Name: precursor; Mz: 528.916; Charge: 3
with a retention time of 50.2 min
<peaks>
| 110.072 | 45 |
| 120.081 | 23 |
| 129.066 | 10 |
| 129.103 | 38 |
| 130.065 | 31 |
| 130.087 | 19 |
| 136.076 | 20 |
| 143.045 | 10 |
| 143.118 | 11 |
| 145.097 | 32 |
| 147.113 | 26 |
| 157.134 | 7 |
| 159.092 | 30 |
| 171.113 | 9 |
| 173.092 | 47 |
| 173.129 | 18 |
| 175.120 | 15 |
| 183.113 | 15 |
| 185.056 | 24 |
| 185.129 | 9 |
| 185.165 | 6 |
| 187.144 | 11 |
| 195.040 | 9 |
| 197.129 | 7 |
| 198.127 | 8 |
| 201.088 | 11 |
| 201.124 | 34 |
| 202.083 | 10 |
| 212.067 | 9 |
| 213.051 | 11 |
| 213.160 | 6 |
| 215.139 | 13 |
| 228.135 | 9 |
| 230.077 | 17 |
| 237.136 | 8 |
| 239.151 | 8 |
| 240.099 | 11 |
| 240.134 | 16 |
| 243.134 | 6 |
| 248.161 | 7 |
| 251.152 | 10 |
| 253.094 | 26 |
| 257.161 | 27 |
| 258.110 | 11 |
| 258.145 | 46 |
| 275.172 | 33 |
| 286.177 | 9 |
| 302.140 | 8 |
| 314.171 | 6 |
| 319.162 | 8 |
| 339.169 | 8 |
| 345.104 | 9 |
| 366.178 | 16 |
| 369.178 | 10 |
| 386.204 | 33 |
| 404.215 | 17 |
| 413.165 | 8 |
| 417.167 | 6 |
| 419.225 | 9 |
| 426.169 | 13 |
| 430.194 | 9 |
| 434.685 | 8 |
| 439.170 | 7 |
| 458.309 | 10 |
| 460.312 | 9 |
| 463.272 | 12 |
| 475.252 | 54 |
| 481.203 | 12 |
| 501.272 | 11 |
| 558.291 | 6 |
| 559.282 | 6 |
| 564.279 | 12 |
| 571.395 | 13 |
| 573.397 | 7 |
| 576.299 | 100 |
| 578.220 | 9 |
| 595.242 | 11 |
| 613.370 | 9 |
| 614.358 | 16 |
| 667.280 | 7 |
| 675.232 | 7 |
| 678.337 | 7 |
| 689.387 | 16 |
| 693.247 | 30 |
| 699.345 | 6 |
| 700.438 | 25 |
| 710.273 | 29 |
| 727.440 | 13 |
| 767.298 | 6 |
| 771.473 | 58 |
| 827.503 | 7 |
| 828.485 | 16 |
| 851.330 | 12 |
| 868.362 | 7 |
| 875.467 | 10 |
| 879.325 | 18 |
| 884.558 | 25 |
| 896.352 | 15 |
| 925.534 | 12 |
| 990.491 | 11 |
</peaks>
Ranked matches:
1) DNDLHDWLTAEQK [very high]
Elemental formula: C68H101N19O25; Calculated mass: 1583.7216 Da; Bond coverage: 11 of 12; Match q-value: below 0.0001; Precursor neutral mass: 1583.726 Da; Order not shown by the fragments: D1-N2
Fragment ions:
ion	m/z
immonium H	110.072
y1-18	129.103
y1-17	130.087
y1	147.113
immonium W	159.092
a2	202.083
b2-18	212.067
b2-17	213.051
b2	230.077
y2-18	257.161
y2-17	258.145
y2	275.172
internal LTA	286.177
b3	345.104
internal DLH	366.178
y3-18	386.204
y3	404.215
internal TAEQ	430.194
internal HDW	439.170
y4	475.252
internal DLHD	481.203
y5-18	558.291
y9^2	564.279
y5	576.299
b5-17	578.220
b5	595.242
y11^2	678.337
y6	689.387
b6-17	693.247
b6	710.273
a7	868.362
y7	875.467
b7-17	879.325
b7	896.352
y8	990.491

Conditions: Protease: trypsin. Fragmentation method: HCD.